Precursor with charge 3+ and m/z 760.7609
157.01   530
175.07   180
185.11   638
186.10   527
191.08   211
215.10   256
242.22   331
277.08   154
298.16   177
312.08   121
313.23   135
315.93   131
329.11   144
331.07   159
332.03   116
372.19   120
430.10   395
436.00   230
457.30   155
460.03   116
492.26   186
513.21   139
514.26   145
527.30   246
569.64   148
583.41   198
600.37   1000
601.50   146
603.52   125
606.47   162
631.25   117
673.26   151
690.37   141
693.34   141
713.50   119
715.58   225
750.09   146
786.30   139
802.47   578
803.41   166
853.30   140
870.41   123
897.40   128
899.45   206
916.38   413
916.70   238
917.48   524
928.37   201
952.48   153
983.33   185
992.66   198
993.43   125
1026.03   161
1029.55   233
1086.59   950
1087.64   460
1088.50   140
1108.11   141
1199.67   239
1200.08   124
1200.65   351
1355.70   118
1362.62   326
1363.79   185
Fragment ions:
mz,ion
175.07,y1
331.07,y3
430.10,y4
600.37,y6
802.47,y8
916.38,y9
1029.55,y10
1086.59,y11
1199.67,y12
1362.62,y13
928.37,y18(2+)
185.11,b2
298.16,b3
513.21,b5
460.03,b9(2+)
215.10,y2-17
313.23,y3-18
899.45,y9-17
157.01,y1-18 or a2
917.48,b18-18(2+) or b18-17(2+)
601.50,y6+i
803.41,y8+i
1087.64,y11+i
1363.79,y13+i
Peptide: IALKSGYGKYLGINSDGLVVGR
Est. probability: 99%
Runners-up: none in contention
Elemental formula: C103H170N28O30 | Precursor error: -1.3 ppm | Matched intensity: 55% | Cleavages seen: 14 of 21 | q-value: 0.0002 | Protein: Protein FRG1 (FRG1, Q14331) | Location: 107-128 | Organism: Homo sapiens | Order not shown by the fragments: I1-A2, G6-K9, S15-D16, G17-L18, V20-G21

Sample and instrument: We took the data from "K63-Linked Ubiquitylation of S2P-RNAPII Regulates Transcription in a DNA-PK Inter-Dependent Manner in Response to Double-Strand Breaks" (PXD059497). Species sampled: Homo sapiens. Conditions of this sample: strain: U2OS; material: cell lysate immunoprecipitate; treatment: untreated control; antibody: control IgG; extract: immunoprecipitation, on-bead digestion. The proteins were cleaved with trypsin. Fragmentation was carried out by HCD, with Orbitrap Fusion Lumos as the instrument. Fragments were measured at unit resolution, so match them within 0.5 m/z.